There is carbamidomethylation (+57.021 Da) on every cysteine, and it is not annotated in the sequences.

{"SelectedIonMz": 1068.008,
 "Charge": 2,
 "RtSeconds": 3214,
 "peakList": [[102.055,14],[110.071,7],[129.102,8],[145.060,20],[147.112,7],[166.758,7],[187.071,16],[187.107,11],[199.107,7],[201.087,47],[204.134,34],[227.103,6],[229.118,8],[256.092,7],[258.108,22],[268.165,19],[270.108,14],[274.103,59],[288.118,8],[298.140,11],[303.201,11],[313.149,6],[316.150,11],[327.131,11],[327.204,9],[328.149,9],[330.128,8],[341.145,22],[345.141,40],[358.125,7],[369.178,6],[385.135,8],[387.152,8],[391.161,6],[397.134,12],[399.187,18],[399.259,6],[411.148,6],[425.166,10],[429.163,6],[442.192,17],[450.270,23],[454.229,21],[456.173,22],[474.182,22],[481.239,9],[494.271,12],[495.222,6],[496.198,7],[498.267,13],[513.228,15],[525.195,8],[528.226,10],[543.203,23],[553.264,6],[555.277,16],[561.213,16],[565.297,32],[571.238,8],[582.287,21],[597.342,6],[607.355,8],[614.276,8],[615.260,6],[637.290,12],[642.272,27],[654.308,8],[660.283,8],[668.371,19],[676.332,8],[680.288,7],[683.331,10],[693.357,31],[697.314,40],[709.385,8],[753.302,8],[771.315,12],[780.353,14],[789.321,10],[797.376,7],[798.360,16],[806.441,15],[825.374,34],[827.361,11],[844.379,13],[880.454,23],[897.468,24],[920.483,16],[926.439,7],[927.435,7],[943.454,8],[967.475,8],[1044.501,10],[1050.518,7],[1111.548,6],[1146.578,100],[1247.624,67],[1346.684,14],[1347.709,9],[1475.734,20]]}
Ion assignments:
147.112,y1 +K
204.134,y2 +G
303.201,y3 +V
450.270,y4 +F
565.297,y5 +D
693.357,y6 +Q
806.441,y7 +L
920.483,y8 +N
1146.578,y10 +PE
1247.624,y11 +T
1346.684,y12 +V
1475.734,y13 +E
145.060,b2 +SG
274.103,b3 +E
345.141,b4 +A
474.182,b5 +E
561.213,b6 +S
660.283,b7 +V
789.321,b8 +E
129.102,y1-18
187.107,y2-17
676.332,y6-17
256.092,b3-18
327.131,b4-18
456.173,b5-18
543.203,b6-18
642.272,b7-18
771.315,b8-18
187.071,internal-GE
199.107,internal-TP
201.087,internal-EA
227.103,internal-PE
229.118,internal-VE
258.108,internal-GEA
270.108,internal-AES-18
288.118,internal-AES
298.140,internal-ESV-18
316.150,internal-ESV
328.149,internal-TPE
330.128,internal-EAE
341.145,internal-PEN
387.152,internal-GEAE
391.161,internal-QDF
442.192,internal-TPEN
454.229,internal-PENL
582.287,internal-PENLQ
697.314,internal-PENLQD
102.055,imm(E)
Putative peptide: SGEAESVEVTPENLQDFVGK [firm]
Formula: C91H143N23O36
Theoretical neutral mass: 2134.0066 Da
From protein: Lon protease homolog, mitochondrial (LONP1, P36776)
Order taken from the database: S1-G2, P11-E12

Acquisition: The biological material was derived from Homo sapiens. Conditions of this sample: clinical group: histologically normal; time: adult; material: liver; extract: basic reversed-phase peptide fractionation; method: basic reversed-phase fractionation, LTQ Orbitrap Velos; fraction: 19. Fragmentation | HCD.